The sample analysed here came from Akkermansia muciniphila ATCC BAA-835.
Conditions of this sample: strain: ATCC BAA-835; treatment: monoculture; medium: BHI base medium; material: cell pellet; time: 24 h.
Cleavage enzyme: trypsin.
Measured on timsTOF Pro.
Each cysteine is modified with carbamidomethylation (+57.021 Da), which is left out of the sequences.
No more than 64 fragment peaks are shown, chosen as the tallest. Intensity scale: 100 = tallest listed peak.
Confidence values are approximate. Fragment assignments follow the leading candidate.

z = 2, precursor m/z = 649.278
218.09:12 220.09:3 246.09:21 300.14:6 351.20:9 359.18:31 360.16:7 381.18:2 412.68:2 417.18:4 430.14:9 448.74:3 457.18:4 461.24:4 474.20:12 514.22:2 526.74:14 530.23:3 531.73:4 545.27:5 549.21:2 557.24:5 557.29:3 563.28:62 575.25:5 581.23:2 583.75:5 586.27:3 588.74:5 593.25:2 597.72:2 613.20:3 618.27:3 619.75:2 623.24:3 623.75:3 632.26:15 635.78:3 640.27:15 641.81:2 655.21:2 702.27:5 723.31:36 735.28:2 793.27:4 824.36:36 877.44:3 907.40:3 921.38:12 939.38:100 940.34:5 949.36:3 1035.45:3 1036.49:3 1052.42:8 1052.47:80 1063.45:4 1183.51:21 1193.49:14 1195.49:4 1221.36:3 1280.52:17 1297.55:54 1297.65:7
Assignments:
y3: 351.20
y5: 563.28
y6: 723.31
y7: 824.36
y7++: 412.68
y8: 939.38
y9: 1052.47
y9++: 526.74
y10: 1183.51
b2: 246.09
b3: 359.18
b4: 474.20
b5: 575.25
b6: 735.28
y5-H2O: 545.27
y8-H2O: 921.38
y9-NH3: 1035.45
y10-NH3++: 583.75
b4-NH3: 457.18
b5-H2O: 557.24
a2: 218.09
precursor-H2O++: 640.27
precursor: 1297.55
MLD internal: 360.16
CPDG internal: 430.14
Suggested sequence: NMLDTCPDGFK
Conf.: 0.99
Mods: only the fixed ones; Intensity explained: 77%; Bond coverage: 7 of 10; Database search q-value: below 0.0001; Order not shown by the fragments: P7-D8, G9-K11